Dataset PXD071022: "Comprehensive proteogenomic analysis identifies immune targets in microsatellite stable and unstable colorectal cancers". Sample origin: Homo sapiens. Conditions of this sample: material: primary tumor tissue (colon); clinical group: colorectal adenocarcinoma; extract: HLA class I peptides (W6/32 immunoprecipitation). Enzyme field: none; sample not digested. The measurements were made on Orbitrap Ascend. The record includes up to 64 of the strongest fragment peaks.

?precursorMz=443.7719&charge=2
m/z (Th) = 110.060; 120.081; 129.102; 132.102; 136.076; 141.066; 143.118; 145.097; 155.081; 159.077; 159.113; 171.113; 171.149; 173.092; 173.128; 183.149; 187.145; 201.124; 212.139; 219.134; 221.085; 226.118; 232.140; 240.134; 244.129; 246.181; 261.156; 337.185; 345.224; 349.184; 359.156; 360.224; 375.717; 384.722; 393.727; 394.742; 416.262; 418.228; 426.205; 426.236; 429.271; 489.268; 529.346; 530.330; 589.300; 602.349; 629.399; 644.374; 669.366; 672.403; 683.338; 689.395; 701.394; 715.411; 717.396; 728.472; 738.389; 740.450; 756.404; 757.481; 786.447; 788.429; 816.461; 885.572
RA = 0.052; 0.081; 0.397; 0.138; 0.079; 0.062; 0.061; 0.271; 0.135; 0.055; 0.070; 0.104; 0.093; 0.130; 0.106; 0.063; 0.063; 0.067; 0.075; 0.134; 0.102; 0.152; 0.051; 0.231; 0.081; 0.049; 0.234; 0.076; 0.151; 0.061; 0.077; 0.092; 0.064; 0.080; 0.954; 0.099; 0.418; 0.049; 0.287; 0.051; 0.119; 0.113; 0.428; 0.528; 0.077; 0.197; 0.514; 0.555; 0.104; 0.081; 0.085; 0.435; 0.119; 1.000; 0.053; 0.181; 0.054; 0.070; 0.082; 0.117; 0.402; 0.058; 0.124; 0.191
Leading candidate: GTVVGLVNK
Probability correct: 99%
Mods: none | Monoisotopic mass: 885.5284 Da | Error: +1.0 ppm | Backbone bonds with an ion: 5 of 8 | Protein match: Histone-lysine N-methyltransferase ASH1L (ASH1L, Q9NR48) | Protein's organism: Homo sapiens | Neutral mass: 885.529 Da | Residues the ladder does not order: G1-T2, G5-L6, N8-K9
Fragment ions: 530.330 = y5, 629.399 = y6, 129.102 = y1-H2O, 261.156 = y2, 240.134 = b3-H2O, 728.472 = y7, 360.224 = y3, 244.129 = y2-NH3, 141.066 = b2-H2O, 159.077 = b2
Looks chimeric with: ATADLALGR, 2+, precursor 444.25. Ions: 173.092 = b2, 232.140 = y2, 345.224 = y3, 359.156 = b4, 416.262 = y4, 529.346 = y5, 644.374 = y6, 715.411 = y7, 816.461 = y8